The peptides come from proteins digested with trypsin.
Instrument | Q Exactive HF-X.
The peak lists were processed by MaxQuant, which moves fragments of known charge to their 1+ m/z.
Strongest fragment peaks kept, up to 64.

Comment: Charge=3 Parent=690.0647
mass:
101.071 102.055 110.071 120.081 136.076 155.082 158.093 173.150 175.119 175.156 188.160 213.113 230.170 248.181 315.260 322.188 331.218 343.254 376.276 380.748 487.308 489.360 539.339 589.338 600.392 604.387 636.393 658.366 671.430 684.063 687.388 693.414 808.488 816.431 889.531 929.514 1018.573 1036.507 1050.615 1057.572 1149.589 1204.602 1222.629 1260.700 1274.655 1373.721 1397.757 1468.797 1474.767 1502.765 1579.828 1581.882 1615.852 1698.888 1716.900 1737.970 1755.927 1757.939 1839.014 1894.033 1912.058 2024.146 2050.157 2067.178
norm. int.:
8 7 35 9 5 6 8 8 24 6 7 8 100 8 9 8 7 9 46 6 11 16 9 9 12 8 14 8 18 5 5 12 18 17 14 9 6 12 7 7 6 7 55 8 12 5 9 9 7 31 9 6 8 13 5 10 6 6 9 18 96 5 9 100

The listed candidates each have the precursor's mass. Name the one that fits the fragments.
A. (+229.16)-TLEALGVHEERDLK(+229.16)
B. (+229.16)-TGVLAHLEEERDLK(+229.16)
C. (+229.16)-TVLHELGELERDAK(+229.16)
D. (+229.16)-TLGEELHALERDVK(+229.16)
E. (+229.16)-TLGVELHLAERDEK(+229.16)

Answer: B

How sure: almost certain
Annotation: 102.055 (E immonium); 110.071 (H immonium); 230.170 (whole tag); 322.188 (internal-LAH); 331.218 (b1); 376.276 (y1); 380.748 (y4²⁺); 487.308 (b3); 489.360 (y2); 600.392 (b4); 604.387 (y3); 671.430 (b5); 684.063 (parent-H2O³⁺); 808.488 (b6); 889.531 (y5); 1018.573 (y6); 1050.615 (b8); 1260.700 (y8); 1397.757 (y9); 1468.797 (y10); 1579.828 (b12); 1581.882 (y11); 1737.970 (y13)